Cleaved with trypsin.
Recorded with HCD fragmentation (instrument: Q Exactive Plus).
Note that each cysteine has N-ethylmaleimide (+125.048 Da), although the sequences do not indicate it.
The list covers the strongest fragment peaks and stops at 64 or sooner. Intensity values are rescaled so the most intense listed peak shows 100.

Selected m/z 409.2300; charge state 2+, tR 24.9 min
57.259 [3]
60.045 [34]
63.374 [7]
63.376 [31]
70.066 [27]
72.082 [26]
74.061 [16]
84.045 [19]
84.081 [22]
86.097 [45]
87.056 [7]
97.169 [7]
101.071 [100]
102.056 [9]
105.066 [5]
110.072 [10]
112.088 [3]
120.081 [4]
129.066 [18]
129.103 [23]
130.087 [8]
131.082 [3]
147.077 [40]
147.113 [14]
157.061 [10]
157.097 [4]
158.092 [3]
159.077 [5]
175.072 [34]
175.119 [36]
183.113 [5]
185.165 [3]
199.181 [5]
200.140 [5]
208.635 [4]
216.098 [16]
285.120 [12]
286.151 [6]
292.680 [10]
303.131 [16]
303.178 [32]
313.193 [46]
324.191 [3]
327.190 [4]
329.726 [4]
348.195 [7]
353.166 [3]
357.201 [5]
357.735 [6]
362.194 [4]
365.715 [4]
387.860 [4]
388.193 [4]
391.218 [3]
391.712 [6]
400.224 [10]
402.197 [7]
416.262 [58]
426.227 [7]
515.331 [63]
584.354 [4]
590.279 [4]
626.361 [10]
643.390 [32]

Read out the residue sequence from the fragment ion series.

The precursor at m/z 409.2300 with charge 2+ has a neutral mass of 816.445 Da.

y ladder from the C-terminus, baseline water + proton = 19.018:
y1 175.119: +156.101 = R
y2 303.178: +128.059 = Q
y3 416.262: +113.084 = L/I
y4 515.331: +99.069 = V
y5 643.390: +128.059 = Q
Spacing between the final y ion and MH+: 174.06 = tentatively S + S

Starting from a proton (1.007), the b series reads from the N-terminus:
b2 175.072: +174.065 = tentatively S + S
b3 303.131: +128.059 = Q
b4 402.197: +99.066 = V
The last b ion falls 397.25 short of MH+ minus water, which corresponds to residues not identified by this step

These steps get as far as [gap 174.065]QVLQR, leaving the gaps open. Mass does not tell L from I, so L stands for either.

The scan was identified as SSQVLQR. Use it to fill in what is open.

Gap 174.065 -> SS (174.064)
Its calculated mass is 816.445 Da, and the precursor gives 816.445.

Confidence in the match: 99%
Identified fragments: 175.119 = y1, 303.178 = y2, 416.262 = y3, 515.331 = y4, 643.390 = y5, 365.715 = y6²⁺, 175.072 = b2, 303.131 = b3, 402.197 = b4, 158.092 = y1-NH3, 286.151 = y2-NH3, 626.361 = y5-NH3, 357.201 = y6-NH3²⁺, 157.061 = b2-H2O, 285.120 = b3-H2O, 60.045 = a1, 147.077 = a2, 400.224 = p-H2O²⁺, 216.098 = SQ internal, 72.082 = imm. V, 84.045 = imm. Q-NH3, 86.097 = imm. L/I, 101.071 = imm. Q, 112.088 = imm. R-NH3